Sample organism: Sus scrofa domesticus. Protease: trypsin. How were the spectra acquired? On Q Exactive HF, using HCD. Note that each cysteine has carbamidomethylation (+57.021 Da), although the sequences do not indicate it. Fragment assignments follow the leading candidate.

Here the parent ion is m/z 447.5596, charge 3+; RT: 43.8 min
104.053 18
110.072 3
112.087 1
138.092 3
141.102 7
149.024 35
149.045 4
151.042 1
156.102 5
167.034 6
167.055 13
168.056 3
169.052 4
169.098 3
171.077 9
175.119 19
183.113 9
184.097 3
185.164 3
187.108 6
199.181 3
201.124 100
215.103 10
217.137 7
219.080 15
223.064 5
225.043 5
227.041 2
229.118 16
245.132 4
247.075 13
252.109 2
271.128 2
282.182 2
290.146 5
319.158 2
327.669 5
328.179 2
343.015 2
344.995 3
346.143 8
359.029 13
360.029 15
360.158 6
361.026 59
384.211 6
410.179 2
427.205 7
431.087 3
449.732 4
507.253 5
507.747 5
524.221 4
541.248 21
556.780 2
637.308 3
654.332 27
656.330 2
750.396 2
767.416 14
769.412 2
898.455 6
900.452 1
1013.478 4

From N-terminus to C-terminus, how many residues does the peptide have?
The peptide has 11 residues.

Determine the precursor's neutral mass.
1339.657 Da, found by subtracting 1.00728 from the m/z and multiplying the difference by 3.

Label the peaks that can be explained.
m/z 175.119: y1 +R
m/z 290.146: y2 +D
m/z 427.205: y3 +H
m/z 541.248: y4 +N
m/z 271.128: y4++
m/z 654.332: y5 +L
m/z 327.669: y5++
m/z 767.416: y6 +L
m/z 384.211: y6++
m/z 898.455: y7 +M
m/z 449.732: y7++
m/z 1013.478: y8 +D
m/z 556.780: y9++ +V
m/z 229.118: b2 +DL
m/z 410.179: y3-NH3
m/z 524.221: y4-NH3
m/z 637.308: y5-NH3
m/z 319.158: y5-NH3++
m/z 750.396: y6-NH3
m/z 201.124: a2
m/z 187.108: int(VD-CO)
m/z 215.103: int(VD)
m/z 217.137: int(ML-CO)
m/z 219.080: int(DM-CO)
m/z 245.132: int(ML)
m/z 247.075: int(DM)
m/z 252.109: int(NH)
m/z 346.143: int(VDM)
m/z 360.158: int(DML)
m/z 104.053: Imm-M
m/z 110.072: Imm-H
m/z 112.087: Imm-R-NH3

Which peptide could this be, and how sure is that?
* DLVDMLLNHDR (0.99)

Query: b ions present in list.
b2.

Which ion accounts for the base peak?
m/z 201.124 is due to a2, that is, the first 2 residues (DL), charge 1+, minus CO.